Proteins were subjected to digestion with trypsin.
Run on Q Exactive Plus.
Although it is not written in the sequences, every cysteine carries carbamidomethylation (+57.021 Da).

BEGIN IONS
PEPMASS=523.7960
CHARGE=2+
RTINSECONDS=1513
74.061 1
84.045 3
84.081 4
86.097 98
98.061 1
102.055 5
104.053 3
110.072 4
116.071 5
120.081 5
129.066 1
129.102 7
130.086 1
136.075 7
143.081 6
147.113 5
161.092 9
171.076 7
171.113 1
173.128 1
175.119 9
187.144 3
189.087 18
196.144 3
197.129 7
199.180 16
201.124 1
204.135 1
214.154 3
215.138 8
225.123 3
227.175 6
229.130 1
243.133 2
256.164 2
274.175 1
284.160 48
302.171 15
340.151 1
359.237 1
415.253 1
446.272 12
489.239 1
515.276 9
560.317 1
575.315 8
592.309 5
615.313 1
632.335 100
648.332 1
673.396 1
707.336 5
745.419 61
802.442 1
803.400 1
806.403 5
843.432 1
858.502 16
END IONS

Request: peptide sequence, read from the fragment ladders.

The precursor is at m/z 523.7960, its charge is 2+, and its neutral mass is 1045.577 Da.

y ladder, starting at 19.018 for water plus a proton, read from the C-terminus:
y1 175.119: +156.101 = R
y3 359.237: +184.118 = tentatively A + L/I, order unknown
y4 446.272: +87.035 = S
y5 575.315: +129.043 = E
y6 632.335: +57.020 = G
y7 745.419: +113.084 = L/I
y8 858.502: +113.083 = L/I
Last y ion to whole peptide (MH+): 188.08 = tentatively S + T, order unknown

b ladder (N-terminus first), start = proton (1.007):
b2 189.087: +188.080 = tentatively G + M, or S + T, order unknown
b3 302.171: +113.084 = L/I
b4 415.253: +113.082 = L/I

So far the sequence reads <188.080>LLGES<184.118>R, with masses in place of the unread parts. Mass does not tell L from I, so L stands for either.

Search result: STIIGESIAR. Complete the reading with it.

ST weighs 188.080, for the gap of 188.080.
IA weighs 184.121, for the gap of 184.118.
Whole peptide: calculated 1045.577 Da, measured 1045.577.

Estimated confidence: confident
Peak identities: immonium T 74.061, immonium E-H2O 84.045, immonium L/I 86.097, immonium E 102.055, a2 161.092, b2-H2O 171.076, internal IG 171.113, internal SI-CO 173.128, y1 175.119, internal TI-CO 187.144, b2 189.087, internal TI-H2O 197.129, internal II-CO 199.180, internal SI 201.124, internal TI 215.138, internal II 227.175, y2-NH3 229.130, a3 274.175, b3-H2O 284.160, b3 302.171, y3 359.237, b4 415.253, y4 446.272, p-NH3^2+ 515.276, y5 575.315, y6-NH3 615.313, y6 632.335, y7 745.419, y8 858.502